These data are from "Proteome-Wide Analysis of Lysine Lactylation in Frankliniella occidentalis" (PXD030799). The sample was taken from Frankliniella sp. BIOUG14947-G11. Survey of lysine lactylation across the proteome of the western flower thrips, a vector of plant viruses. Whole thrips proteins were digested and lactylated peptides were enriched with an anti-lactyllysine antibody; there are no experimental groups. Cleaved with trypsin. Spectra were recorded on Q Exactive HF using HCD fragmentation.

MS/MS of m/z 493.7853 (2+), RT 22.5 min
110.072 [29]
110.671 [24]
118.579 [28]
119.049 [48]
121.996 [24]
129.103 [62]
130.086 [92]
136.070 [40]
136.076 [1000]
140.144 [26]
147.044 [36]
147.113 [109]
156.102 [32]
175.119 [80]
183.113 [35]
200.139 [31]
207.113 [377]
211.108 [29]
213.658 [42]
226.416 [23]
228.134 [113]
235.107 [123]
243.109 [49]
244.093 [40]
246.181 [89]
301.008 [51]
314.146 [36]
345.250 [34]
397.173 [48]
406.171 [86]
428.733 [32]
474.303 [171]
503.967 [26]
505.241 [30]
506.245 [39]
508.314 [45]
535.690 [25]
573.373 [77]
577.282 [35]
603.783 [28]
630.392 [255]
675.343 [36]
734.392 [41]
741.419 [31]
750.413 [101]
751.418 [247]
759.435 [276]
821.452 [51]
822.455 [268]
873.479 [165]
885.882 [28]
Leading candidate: INEGVVK(+72.02)R [90%]
Modifications: lactylation on K7; Formula: C42H75N13O14; Intensity explained: 27%; Cleavages seen: 6 of 7; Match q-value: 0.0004; From protein: Aldo-keto reductase family 1 member B1 (LOC113207808, A0A6J1SLW2); Location: 67-74
Fragment matches:
* 175.119 = y1
* 200.139 = a2
* 211.108 = b2-NH3
* 228.134 = b2
* 397.173 = b4-NH3
* 428.733 = y7-NH3 2+
* 474.303 = y3
* 573.373 = y4
* 630.392 = y5
* 741.419 = y6-H2O
* 759.435 = y6
* 873.479 = y7